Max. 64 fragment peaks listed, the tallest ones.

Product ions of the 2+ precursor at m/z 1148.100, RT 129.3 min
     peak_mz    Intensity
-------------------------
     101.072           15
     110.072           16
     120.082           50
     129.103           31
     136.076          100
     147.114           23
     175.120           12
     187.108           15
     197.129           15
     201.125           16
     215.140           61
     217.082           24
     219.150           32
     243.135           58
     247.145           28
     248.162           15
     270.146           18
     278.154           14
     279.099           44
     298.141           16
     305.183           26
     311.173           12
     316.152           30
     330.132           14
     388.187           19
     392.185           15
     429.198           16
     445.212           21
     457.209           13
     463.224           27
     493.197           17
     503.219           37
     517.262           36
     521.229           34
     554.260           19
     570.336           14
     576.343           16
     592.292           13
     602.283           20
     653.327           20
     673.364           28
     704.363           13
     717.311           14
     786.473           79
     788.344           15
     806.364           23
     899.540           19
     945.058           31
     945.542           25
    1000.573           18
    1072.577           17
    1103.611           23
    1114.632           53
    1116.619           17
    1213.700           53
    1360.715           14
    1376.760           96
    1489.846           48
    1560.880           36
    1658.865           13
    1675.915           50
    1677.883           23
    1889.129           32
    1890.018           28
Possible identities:
1) ELYDVDALYVNTLIRPN(deam)GTK (confidence 95%)
Calculated monoisotopic mass: 2294.1794 Da
Bond coverage: 16 of 19
Protein match: Large ribosomal subunit protein uL23 (RPL25, A0A1D8PPS1)
Location: 101-120
Peak annotations: 147.114 (y1+), 248.162 (y2+), 305.183 (y3+), 517.262 (y5+), 673.364 (y6+), 899.540 (y8+), 1000.573 (y9+), 1114.632 (y10+), 1213.700 (y11+), 1376.760 (y12+), 1489.846 (y13+), 1560.880 (y14+), 1675.915 (y15+), 1890.018 (y17+), 243.135 (b2+), 521.229 (b4+), 806.364 (b7+), 129.103 (y1-H2O+), 1658.865 (y15-NH3+), 388.187 (b3-H2O+), 503.219 (b4-H2O+), 602.283 (b5-H2O+), 717.311 (b6-H2O+), 788.344 (b7-H2O+), 215.140 (a2+), 279.099 (int. YD), 330.132 (int. DVD), 392.185 (int. LYD), 463.224 (int. DALY), 493.197 (int. YDVD), 136.076 (Imm-Y)

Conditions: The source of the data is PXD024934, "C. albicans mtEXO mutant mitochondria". The sample originates from Candida albicans. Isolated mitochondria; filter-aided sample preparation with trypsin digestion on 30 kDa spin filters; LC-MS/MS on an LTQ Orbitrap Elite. Sample conditions: material: isolated mitochondria; extract: FASP trypsin digest. Cleaved with trypsin. Instrument and fragmentation method: LTQ Orbitrap Elite, HCD.